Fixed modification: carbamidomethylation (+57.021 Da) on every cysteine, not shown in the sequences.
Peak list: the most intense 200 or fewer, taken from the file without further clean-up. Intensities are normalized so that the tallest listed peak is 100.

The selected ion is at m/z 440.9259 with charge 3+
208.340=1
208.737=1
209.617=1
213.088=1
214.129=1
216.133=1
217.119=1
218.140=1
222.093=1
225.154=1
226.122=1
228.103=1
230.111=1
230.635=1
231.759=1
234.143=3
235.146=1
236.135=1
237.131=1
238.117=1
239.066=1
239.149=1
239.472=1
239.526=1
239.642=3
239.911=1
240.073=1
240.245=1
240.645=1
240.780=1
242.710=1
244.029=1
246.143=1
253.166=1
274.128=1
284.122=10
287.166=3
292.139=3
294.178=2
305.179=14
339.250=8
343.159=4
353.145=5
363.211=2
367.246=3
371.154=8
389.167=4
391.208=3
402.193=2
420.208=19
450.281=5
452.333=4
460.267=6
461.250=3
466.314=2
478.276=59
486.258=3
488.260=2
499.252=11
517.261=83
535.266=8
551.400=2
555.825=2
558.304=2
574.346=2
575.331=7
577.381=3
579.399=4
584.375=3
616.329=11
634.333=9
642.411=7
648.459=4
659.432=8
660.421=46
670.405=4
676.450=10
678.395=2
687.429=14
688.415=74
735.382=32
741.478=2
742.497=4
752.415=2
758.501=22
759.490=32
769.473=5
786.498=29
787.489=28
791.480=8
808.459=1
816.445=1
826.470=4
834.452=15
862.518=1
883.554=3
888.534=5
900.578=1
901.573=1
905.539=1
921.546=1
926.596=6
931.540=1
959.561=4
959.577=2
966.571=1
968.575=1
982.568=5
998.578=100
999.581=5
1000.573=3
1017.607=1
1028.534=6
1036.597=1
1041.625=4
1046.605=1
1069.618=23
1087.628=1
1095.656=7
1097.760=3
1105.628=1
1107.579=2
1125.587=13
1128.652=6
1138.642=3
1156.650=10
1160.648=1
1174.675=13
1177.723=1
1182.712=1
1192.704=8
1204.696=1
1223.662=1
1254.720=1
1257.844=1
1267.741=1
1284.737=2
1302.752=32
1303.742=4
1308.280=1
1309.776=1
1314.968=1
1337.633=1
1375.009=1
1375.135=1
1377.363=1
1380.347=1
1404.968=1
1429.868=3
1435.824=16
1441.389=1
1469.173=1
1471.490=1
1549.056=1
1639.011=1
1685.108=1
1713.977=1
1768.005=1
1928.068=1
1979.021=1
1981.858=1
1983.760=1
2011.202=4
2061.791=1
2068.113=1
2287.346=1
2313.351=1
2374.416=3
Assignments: internal PD (213.09); y2-18 (216.13); y2-17 (217.12); b2 (226.12); y2 (234.14); y2 isotope (235.15); b4-18^2 (239.15); b4-17^2 (239.64); internal PDA (284.12); y3-18 (287.17); y3 (305.18); internal PLR (367.25); internal PDAS (371.15); y4-18 (402.19); y4 (420.21); internal RPLV (466.31); b4-17 (478.28); y5-18 (499.25); y5 (517.26); b5-18 (574.35); b5-17 (575.33); internal PLRPL (577.38); y6 (616.33); internal PLRPLV (676.45); b6-18 (687.43); b6-17 (688.42); b7-18 (786.50); b7-17 (787.49); y8-18 (808.46); y8 (826.47); b8-18 (883.55); b8 (901.57); y9 (982.57); b9-18 (998.58); b9-18 isotope (999.58); b10-18 (1069.62); b10 (1087.63); y10 (1095.66); b11-18 (1156.65); b11 (1174.68); y11 (1192.70)
Match: QPLRPLVPDASK (near certain, 99%)
Molecular formula: C59H101N17O17; Precursor mass error: -0.2 ppm; Intensity explained: 58%; Backbone bonds with an ion: 10 of 11; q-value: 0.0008; From protein: PDZ and LIM domain protein 7 (PDLIM7, Q9NR12); Organism: Homo sapiens; Neutral mass: 1319.756 Da; Cleavage: one end was not made by the enzyme

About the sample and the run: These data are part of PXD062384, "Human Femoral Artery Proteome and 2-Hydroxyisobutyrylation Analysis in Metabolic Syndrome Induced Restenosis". The sample material stems from Homo sapiens. Cleavage enzyme: trypsin. Measurements were performed with timsTOF Pro as the instrument. Peaks come from MaxQuant's processed lists, in which most multiply charged fragments are given as 1+.